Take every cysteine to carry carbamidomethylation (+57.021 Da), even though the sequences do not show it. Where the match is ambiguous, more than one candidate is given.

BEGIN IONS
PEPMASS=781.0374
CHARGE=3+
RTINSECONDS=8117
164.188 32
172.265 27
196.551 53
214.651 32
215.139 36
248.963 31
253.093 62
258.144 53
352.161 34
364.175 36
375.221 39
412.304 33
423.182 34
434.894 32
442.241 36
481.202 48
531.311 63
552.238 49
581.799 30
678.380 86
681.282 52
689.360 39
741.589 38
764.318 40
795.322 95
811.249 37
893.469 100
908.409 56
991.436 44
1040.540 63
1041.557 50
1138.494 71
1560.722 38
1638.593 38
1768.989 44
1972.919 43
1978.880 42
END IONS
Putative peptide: DHVEAENLTEYFSQFGVVEK
Conf.: 99%
Modified residues: none | Monoisotopic mass: 2340.0910 Da | Precursor error: -0.3 ppm | Explained intensity: 57% | Cleavages seen: 13 of 19 | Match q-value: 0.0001 | Protein's organism: Sparus aurata | Neutral mass: 2340.090 Da | Stretches of unproven order: D1-H2, T9-E10, S13-Q14, G16-V17, V18-K20
Peak assignments: 215.139 -> internal LT | 253.093 -> b2 | 258.144 -> y2-H2O | 352.161 -> b3 | 375.221 -> y3 | 481.202 -> b4 | 531.311 -> y5 | 552.238 -> b5 | 678.380 -> y6 | 681.282 -> b6 | 795.322 -> b7 | 893.469 -> y8 | 908.409 -> b8 | 991.436 -> b9-H2O | 1040.540 -> y9 | 1138.494 -> b10 | 1972.919 -> y17-NH3

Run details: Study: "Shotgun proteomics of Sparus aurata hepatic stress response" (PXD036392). The analysed material came from Sparus aurata. Experimental condition: material: liver; trial: overcrowding; time: 54 days. Peptides were produced with trypsin as the protease. Acquisition was done on Q Exactive.